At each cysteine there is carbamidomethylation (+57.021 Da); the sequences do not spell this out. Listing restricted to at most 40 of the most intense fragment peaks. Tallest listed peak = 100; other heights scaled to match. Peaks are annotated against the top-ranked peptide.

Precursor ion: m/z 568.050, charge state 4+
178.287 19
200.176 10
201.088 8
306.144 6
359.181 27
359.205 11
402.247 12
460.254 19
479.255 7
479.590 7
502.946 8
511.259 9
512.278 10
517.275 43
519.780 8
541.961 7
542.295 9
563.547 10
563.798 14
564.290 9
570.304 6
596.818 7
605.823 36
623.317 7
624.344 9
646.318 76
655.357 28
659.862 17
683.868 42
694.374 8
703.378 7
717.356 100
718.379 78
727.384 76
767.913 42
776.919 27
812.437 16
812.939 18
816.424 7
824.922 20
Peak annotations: 402.247 y3 | 517.275 y4 | 646.318 y5 | 717.356 y6 | 359.181 y6++ | 816.424 y7 | 519.780 b9++ | 570.304 b10++ | 605.823 b11++ | 655.357 b12++ | 683.868 b13++ | 727.384 b14++ | 776.919 b15++ | 812.437 b16++ | 541.961 b16+++ | 623.317 b18+++ | 596.818 b11-H2O++ | 718.379 b14-H2O++ | 767.913 b15-H2O++ | 563.547 precursor-H2O++++ | 563.798 precursor-NH3++++ | 201.088 int. AE | 542.295 b16+++ iso1 | 812.939 b16++ iso1
Candidate: SLGQHRYPVTAVGSVAEDNLR
Reliability: 99%
Other contenders: none in contention
Mods: none | Calculated mass: 2268.1611 Da | Share of listed intensity explained: 80% | Backbone bonds with an ion: 10 of 20 | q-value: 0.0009 | Source protein: PTS system glucitol/sorbitol-specific EIIA component (srlB, P05706) | Protein positions: 59-79 | Peptide ends: one end was not made by the enzyme

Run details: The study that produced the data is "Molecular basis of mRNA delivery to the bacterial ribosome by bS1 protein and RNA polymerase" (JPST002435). This one is from Escherichia coli. Sample conditions: fraction: peptide SEC fraction 8. Protease used: trypsin. The peptide ions were fragmented by HCD; the mass spectrometer was Orbitrap Fusion Lumos.